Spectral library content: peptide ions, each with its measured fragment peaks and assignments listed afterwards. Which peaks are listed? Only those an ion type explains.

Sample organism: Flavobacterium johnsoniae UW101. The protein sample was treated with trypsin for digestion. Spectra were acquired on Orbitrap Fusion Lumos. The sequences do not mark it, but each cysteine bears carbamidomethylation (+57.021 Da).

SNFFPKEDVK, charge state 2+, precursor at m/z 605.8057
120.0798 <35> F immonium
129.1012 <23> y1-H2O
130.0852 <12> y1-NH3
147.1118 <30> y1
174.0860 <5> a2
184.0706 <4> b2-H2O
185.0545 <7> b2-NH3
202.0811 <100> b2
226.1539 <21> PK internal
228.1701 <5> y2-H2O
229.1533 <3> y2-NH3
246.1801 <59> y2
267.1479 <15> FF-CO internal
295.1428 <3> FF internal
321.1545 <6> a3
349.1492 <48> b3
355.1956 <5> PKE internal
361.2068 <4> y3
373.1693 <4> KED internal
431.7368 <3> y7^2
470.2225 <35> PKED internal
472.2370 <8> y4-H2O
490.2490 <11> y4
569.2903 <20> PKEDV internal
618.3427 <7> y5
697.3863 <5> y6-H2O
715.3955 <83> y6
844.4553 <4> y7-H2O
862.4631 <30> y7
965.4323 <26> b8
1009.5305 <15> y8
Estimated probability: 99%

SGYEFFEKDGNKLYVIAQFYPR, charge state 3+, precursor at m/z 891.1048
175.1180 <12> y1
200.1016 <6> AQ internal
235.1428 <10> YV-CO internal
244.1283 <6> KD internal
249.1220 <8> EF-CO internal
249.1569 <6> LY-CO internal
255.1437 <30> y2-NH3
263.1370 <6> YV internal
265.1162 <6> YE-CO internal
267.1481 <8> FF-CO internal
272.1702 <21> y2
277.1165 <10> EF internal
277.1530 <6> LY internal
293.1120 <15> YE internal
295.1434 <9> FF internal
308.1230 <32> b3
313.1863 <5> IAQ internal
347.1698 <15> y5-NH3^2
415.1925 <6> KDGN internal
418.2060 <8> y3-NH3
419.1541 <7> b4-H2O
435.2327 <8> y3
437.1653 <18> b4
556.2383 <7> a5
582.3015 <15> y4
584.2335 <5> b5
693.3342 <5> y5-NH3
710.3575 <17> y5
749.3511 <5> b13-H2O^2
749.8522 <7> b13-H2O^2 13C
781.3956 <60> y6
894.4782 <78> y7
993.5479 <54> y8
1156.6072 <100> y9
1269.6908 <36> y10
Estimated probability: 99%

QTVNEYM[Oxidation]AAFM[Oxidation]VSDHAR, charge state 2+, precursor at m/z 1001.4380
175.1182 <17> y1
212.1019 <37> b2-H2O
213.0853 <16> b2-NH3
230.1126 <17> b2
311.1713 <22> b3-H2O
383.2129 <100> y3
425.2117 <14> b4-H2O
426.1947 <24> b4-NH3
554.2555 <20> b5-H2O
555.2364 <32> b5-NH3
585.2737 <22> y5
684.3363 <18> y6
767.3736 <26> y7-CH4SO
914.4443 <51> y8-CH4SO
978.4348 <25> y8
985.4758 <41> y9-CH4SO
1049.4821 <16> y9
1056.5171 <49> y10-CH4SO
1120.5133 <18> y10
1203.5449 <22> y11-CH4SO
1366.6128 <22> y12-CH4SO
Estimated probability: 99%